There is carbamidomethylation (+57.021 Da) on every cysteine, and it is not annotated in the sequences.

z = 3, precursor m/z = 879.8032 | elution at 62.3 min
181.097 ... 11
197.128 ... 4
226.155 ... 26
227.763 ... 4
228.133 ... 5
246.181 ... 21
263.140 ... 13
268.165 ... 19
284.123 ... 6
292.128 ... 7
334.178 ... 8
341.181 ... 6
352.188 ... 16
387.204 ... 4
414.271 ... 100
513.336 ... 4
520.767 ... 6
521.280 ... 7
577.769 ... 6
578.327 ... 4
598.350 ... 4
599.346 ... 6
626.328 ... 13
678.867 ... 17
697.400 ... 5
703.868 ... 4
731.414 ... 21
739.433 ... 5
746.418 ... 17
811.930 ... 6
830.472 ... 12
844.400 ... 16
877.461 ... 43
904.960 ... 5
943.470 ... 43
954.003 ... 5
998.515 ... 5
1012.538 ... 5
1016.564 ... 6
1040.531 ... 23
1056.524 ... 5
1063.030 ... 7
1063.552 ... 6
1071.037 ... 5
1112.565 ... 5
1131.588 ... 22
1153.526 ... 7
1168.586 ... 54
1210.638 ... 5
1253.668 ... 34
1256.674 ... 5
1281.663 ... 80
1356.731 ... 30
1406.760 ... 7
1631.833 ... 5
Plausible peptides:
  LREVTFMYQLPKDWVSMVPAVK (0.99)
Mods: none
Elemental formula: C123H193N29O31S2
Theoretical neutral mass: 2636.3859 Da
Precursor mass error: +0.7 ppm
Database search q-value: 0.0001
From protein: TonB-dependent receptor (MXAN_4746, Q1D365)
Protein positions: 880-901
Species: Myxococcus xanthus
Annotation:
mz,ion
414.271,y4
1281.663,b10
1168.586,b9
877.461,b7
1253.668,y21-18^2
1356.731,y12
226.155,PK internal
1040.531,b8
1131.588,y10
731.414,y7
246.181,y2
268.165,VPA internal
678.867,y12^2
746.418,b6
626.328,PKDWV internal
830.472,y8
292.128,YQ internal
1063.030,b17^2
1016.564,y9
341.181,PKD internal
599.346,b5
520.767,b8^2
1112.565,b18^2
954.003,b15^2
513.336,y5
197.128,VP internal

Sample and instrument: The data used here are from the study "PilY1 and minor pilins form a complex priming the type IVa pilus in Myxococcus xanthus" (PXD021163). Sample origin: Myxococcus xanthus DK 1622. Sample details: strain: DK1622 derivative. The peptides result from digestion with trypsin. Instrument = Q Exactive.